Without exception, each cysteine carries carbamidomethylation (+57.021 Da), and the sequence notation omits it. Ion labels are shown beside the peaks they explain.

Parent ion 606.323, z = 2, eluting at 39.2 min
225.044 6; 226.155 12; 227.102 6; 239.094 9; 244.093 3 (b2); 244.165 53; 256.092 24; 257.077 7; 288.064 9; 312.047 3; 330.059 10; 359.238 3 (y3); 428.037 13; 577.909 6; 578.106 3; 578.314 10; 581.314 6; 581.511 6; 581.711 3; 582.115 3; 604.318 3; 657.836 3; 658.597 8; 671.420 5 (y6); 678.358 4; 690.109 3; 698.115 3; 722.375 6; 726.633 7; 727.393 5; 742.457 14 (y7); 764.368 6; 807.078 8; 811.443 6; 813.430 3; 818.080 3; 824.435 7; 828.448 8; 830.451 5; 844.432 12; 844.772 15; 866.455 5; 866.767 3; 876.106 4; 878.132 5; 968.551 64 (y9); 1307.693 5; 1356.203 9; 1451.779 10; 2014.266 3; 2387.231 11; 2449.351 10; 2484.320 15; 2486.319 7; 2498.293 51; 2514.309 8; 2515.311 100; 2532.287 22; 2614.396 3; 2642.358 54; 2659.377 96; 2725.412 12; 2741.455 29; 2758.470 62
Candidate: DQPEAAQLALR
Posterior probability: 0.90
Mods: none
Elemental formula: C51H86N16O18
Bonds covered: 4 of 10
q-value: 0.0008
Residues the ladder does not order: D1-Q2, P3-E4, A6-L8, A9-R11

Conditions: The peptides come from proteins digested with trypsin.